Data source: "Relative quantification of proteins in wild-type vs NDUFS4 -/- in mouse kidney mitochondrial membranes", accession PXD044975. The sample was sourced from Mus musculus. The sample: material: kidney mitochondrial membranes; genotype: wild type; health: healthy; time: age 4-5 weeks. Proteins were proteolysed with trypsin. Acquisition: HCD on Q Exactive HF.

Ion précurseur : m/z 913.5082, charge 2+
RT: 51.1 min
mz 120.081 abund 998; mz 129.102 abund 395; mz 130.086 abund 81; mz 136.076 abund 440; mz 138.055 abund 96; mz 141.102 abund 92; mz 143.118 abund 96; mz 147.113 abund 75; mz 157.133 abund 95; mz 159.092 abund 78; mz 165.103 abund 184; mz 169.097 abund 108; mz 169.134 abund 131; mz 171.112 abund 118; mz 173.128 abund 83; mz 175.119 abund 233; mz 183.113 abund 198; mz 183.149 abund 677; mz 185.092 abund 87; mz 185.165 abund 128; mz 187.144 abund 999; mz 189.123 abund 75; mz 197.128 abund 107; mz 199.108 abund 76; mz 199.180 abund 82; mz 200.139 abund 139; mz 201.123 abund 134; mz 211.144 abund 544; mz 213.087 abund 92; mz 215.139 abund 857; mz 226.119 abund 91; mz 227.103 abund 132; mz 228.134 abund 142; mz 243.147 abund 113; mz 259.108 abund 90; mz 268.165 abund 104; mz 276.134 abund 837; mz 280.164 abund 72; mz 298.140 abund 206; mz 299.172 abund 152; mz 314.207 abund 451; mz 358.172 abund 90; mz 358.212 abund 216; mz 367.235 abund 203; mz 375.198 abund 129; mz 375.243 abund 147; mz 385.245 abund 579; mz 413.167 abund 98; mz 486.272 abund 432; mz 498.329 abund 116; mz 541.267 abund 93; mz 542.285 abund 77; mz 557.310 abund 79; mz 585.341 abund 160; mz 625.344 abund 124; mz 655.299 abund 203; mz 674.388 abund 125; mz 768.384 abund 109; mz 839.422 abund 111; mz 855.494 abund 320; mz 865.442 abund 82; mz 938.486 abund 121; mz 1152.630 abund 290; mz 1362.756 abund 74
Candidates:
- TIVAINKDPEAPIFQVA	very high
Mods: none | Molecular formula: C84H136N20O25 | Backbone bonds with an ion: 9 of 16 | Protein's organism: Mus musculus | Order taken from the database: T1-I2, N6-D8, P9-A11, F14-Q15, V16-A17
Matched peaks: y2 189.12, y6 674.39, b2 215.14, b3 314.21, b4 385.25, b5 498.33, b8 855.49, b11 1152.63, b12(2+) 625.34, b13 1362.76, y2-18 171.11, y3-18 299.17, b2-18 197.13, b4-18 367.24, a2 187.14, internal-PEA 298.14, internal-NKD 358.17, internal-PIF 358.21, internal-DPEA 413.17, internal-PIFQ 486.27, internal-PIFQV 585.34, immonium F 120.08